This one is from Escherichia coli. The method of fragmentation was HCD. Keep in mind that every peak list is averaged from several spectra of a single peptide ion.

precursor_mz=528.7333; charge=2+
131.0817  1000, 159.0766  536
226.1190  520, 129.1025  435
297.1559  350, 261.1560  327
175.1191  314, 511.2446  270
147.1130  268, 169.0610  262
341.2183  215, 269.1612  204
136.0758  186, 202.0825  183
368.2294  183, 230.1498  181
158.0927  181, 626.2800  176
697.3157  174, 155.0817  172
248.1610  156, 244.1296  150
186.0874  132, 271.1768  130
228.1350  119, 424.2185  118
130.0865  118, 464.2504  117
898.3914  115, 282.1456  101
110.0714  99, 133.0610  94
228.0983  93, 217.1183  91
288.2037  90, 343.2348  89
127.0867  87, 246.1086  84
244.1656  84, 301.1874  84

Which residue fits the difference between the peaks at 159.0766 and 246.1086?
The observed gap, 87.0320, agrees with the residue mass of serine (S), 87.0320.

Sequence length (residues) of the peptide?
It has 10 residues.

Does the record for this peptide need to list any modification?
No, nothing to report.

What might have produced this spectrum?
SASNADSYNK
Probability: 0.99

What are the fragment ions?
- 147.1130: y1
- 261.1560: y2
- 424.2185: y3
- 626.2800: y5
- 697.3157: y6
- 898.3914: y8
- 159.0766: b2
- 246.1086: b3
- 129.1025: y1-H2O
- 130.0865: y1-NH3
- 244.1296: y2-NH3
- 228.0983: b3-H2O
- 131.0817: a2
- 158.0927: int. NA-CO
- 186.0874: int. NA
- 202.0825: int. SN
- 136.0758: Imm-Y